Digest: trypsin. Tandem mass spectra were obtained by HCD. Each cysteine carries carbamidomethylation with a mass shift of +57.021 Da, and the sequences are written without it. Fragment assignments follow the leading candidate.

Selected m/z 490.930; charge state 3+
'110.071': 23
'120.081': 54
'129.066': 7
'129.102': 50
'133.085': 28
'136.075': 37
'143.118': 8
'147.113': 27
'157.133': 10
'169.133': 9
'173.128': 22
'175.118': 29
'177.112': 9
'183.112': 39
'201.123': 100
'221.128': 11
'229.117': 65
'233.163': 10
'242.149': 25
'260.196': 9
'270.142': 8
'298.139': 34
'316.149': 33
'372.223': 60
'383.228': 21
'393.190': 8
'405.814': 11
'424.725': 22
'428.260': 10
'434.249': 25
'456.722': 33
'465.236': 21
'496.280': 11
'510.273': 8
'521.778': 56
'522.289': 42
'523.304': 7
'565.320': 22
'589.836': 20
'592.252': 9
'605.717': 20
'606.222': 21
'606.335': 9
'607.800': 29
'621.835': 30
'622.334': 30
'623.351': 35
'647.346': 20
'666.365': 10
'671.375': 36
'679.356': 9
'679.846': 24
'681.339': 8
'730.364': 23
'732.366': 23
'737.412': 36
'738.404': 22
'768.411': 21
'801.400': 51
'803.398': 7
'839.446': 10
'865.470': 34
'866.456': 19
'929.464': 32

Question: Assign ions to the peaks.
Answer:
  175.118 y1
  393.190 y3
  730.364 y6
  801.400 y7
  929.464 y8
  465.236 y8(2+)
  521.778 y9(2+)
  621.835 y11(2+)
  679.356 y12(2+)
  229.117 b2
  316.149 b3
  428.260 y4-64
  565.320 y5-64
  666.365 y6-64
  456.722 y8-17(2+)
  589.836 y11-64(2+)
  647.346 y12-64(2+)
  298.139 b3-18
  201.123 a2
  110.071 imm H
  622.334 y11(2+)+i

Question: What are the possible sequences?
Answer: LDSLIQATHVAM(+15.99)R
P(correct): 99%

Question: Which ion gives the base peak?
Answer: The ion a2 gives the peak at m/z 201.123; it corresponds to the first 2 residues (LD), charge 1+, minus CO.

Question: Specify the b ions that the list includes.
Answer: b2 and b3.